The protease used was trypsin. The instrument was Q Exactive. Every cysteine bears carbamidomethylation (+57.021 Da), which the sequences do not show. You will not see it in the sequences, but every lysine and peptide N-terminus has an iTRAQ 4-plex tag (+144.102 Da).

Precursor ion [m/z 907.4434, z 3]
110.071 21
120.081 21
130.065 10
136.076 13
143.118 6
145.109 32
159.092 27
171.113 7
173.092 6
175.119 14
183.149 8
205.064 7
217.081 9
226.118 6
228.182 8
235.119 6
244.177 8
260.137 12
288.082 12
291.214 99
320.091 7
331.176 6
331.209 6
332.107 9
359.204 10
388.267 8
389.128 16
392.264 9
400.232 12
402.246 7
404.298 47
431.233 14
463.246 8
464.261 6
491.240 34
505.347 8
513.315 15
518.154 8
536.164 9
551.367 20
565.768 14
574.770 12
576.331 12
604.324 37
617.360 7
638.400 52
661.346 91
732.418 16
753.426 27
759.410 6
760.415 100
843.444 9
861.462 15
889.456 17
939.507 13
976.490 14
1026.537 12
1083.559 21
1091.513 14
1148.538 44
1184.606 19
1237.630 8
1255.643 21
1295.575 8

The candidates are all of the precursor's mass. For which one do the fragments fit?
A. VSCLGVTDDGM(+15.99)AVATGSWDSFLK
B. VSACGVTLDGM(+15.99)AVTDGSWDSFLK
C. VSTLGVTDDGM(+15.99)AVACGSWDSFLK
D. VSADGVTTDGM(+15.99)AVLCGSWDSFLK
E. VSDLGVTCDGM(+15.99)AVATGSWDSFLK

Answer: A (VSCLGVTDDGM(+15.99)AVATGSWDSFLK). For the b and y ions, the match counts are 21 for A, 11 for B, 10 for C, 11 for D and 16 for E.

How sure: firm
Peak labels:
y1 291.214
y2 404.298
y3 551.367
y4 638.400
y5 753.426
y6 939.507
y7 1026.537
y8 1083.559
y9 1184.606
y10 1255.643
b1 244.177
b2 331.209
b3 491.240
b4 604.324
b5 661.346
b6 760.415
b7 861.462
b8 976.490
b9 1091.513
b10 1148.538
b11 1295.575
y10-H2O 1237.630
b7-H2O 843.444
a3 463.246
a4 576.331
a6 732.418
int(LG-CO) 143.118
int(LG) 171.113
int(AT) 173.092
int(GM(+15.99)) 205.064
int(TD) 217.081
int(DDG) 288.082
int(DGM(+15.99)) 320.091
int(TDD) 332.107
int(TDDG) 389.128
Imm-F 120.081
Imm-W 159.092
whole tag 145.109